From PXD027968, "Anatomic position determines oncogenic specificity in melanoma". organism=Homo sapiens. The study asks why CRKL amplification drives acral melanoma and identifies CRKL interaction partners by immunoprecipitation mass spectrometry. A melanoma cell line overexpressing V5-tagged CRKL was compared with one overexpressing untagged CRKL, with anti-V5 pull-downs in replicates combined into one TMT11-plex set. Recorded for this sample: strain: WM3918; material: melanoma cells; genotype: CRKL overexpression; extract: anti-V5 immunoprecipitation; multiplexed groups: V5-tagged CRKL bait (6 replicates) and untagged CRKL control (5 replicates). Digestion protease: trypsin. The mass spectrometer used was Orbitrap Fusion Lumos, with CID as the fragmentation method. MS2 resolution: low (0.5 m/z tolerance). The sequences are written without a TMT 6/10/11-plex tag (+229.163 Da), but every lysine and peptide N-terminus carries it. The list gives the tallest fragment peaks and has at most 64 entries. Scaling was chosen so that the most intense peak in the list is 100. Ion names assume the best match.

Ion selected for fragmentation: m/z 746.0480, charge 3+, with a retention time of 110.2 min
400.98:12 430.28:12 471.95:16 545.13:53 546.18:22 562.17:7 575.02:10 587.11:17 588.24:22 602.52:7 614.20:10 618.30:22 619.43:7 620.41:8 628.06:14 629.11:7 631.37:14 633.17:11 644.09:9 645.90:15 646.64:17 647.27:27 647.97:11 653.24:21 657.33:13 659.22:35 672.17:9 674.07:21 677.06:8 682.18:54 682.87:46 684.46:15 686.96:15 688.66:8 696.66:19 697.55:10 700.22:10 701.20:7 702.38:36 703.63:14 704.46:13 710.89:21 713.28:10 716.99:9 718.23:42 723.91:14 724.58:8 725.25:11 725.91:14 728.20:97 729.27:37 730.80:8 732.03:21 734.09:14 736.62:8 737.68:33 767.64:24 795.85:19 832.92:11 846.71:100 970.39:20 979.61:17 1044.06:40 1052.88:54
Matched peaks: 545.13 = y5; 562.17 = b3 +FGQ; 633.17 = b4 +A; 618.30 = b10(2+); 682.18 = b12(2+) +GA; 767.64 = b14(2+) +IG; 795.85 = b15(2+) +G; 846.71 = b16(2+) +T; 1052.88 = b20(2+); 430.28 = y4-H2O; 546.18 = y5 M+1
Leading candidate: FGQAATMEGIGAIGGTPPAFN
Assignment confidence: 0.90
Next best: n/a
Modifications: only the fixed ones
Formula: C97[13C]4H155N24[15N]O30S
Calculated mass: 2235.1197 Da
Mass error: +1.1 ppm
Explained intensity: 28%
Bond coverage: 8 of 20
Protein's organism: Homo sapiens
Precursor neutral mass: 2235.122 Da
Specificity: one end was not made by the enzyme